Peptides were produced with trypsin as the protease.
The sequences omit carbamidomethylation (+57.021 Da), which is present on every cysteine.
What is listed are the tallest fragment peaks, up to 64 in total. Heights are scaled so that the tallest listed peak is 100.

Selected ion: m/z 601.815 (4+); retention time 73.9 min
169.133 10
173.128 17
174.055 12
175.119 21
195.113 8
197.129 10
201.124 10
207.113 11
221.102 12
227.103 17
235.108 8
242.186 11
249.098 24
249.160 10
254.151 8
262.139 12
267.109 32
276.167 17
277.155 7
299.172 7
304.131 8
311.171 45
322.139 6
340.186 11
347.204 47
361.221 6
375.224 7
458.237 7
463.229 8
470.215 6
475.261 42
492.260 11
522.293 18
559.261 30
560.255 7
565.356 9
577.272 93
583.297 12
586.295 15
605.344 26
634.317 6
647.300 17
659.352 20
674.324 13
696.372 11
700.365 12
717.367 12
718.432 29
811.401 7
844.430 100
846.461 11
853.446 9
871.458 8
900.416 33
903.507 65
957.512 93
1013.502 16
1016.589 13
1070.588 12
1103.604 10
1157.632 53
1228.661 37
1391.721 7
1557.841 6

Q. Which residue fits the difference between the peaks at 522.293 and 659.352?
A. The separation is 137.059, consistent with histidine (H) at residue mass 137.059.

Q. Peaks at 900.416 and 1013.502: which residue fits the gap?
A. A residue mass of 113.084, that of leucine or isoleucine (L/I), matches the observed gap of 113.086.

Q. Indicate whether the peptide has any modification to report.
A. No, there is none to report.

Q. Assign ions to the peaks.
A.
- int. PV-CO, 169.13
- int. SI-CO, 173.13
- int. PP, 195.11
- int. PV, 197.13
- int. SI, 201.12
- int. YA-CO, 207.11
- int. PE, 227.10
- int. YA, 235.11
- b(2)-H2O, 249.10
- int. LY-CO, 249.16
- y(2), 262.14
- b(2), 267.11
- int. LY, 277.16
- int. LGQ, 299.17
- int. YAS-H2O, 304.13
- int. PVN, 311.17
- int. YAS, 322.14
- int. PEL, 340.19
- y(3), 375.22
- b(4), 463.23
- int. GQHF, 470.22
- y(4), 522.29
- b(5)-H2O, 559.26
- b(5), 577.27
- int. PVNPPE, 634.32
- y(5), 659.35
- b(6), 674.32
- y(12)^2, 696.37
- y(7), 844.43
- b(8), 900.42
- y(8), 957.51
- b(9), 1013.50
- y(9), 1070.59
- y(10), 1157.63
- y(11), 1228.66
- y(12), 1391.72

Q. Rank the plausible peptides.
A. EHPVNPPELYASILGQHFLDK
Match confidence: secure, 99%
Likely interfering peptide: VSIGQIIMSVR/2 at m/z 601.85, with y(1) 175.12, y(3) 361.22, y(4) 492.26, y(5) 605.34, y(8) 903.51, y(9) 1016.59